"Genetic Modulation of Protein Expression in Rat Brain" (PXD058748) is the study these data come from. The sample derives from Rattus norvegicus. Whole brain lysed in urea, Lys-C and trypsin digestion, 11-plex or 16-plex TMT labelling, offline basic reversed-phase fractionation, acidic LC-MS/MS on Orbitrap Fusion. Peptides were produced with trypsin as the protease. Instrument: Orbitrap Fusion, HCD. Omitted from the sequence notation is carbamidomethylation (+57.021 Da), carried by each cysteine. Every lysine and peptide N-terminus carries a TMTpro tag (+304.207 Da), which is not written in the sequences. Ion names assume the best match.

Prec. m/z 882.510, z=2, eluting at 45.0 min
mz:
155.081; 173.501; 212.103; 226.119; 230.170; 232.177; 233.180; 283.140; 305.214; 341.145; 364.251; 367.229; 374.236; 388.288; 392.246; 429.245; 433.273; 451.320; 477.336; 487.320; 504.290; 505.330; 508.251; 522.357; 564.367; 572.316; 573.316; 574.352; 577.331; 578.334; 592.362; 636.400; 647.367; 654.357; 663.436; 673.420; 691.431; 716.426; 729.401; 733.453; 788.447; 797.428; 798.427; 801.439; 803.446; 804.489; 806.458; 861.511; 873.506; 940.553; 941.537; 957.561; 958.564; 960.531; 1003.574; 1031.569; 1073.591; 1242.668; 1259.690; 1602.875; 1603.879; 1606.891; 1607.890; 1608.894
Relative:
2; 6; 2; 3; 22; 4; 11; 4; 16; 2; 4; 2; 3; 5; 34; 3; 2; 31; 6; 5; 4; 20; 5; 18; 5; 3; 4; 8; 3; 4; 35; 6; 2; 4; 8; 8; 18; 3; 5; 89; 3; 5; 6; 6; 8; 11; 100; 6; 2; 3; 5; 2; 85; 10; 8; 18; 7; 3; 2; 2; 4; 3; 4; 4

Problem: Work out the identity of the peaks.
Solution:
451.320,y1 +K
522.357,y2 +A
636.400,y3 +N
733.453,y4 +P
804.489,y5 +A
861.511,y6 +G
958.564,y7 +P
1073.591,y8 +D
1259.690,y10 +SV
392.246,b1 +S
505.330,b2 +L
592.362,b3 +S
691.431,b4 +V
806.458,b5 +D
960.531,b7 +PG
1031.569,b8 +A
1242.668,b10 +PN
716.426,y4-NH3
941.537,y7-NH3
487.320,b2-H2O
574.352,b3-H2O
673.420,b4-H2O
788.447,b5-H2O
364.251,a1
477.336,a2
564.367,a3
663.436,a4
1003.574,a8
873.506,prec-H2O²⁺
155.081,internal PG
212.103,internal PN
226.119,internal PGA
283.140,internal APN
341.145,internal DPGA
508.251,internal PGAPNA
305.214,intact tag

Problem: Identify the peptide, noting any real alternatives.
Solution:
#1 SLSVDPGAPNAK, almost certain

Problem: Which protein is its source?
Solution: Talin 2 (Tln2, D3ZA84), residues 1325 to 1336; the same sequence is also encoded elsewhere (other genes: 1).

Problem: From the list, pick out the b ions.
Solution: b1, b2, b3, b4, b5, b7, b8 and b10.

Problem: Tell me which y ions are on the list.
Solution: y1, y2, y3, y4, y5, y6, y7, y8 and y10.

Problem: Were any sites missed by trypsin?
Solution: No, none.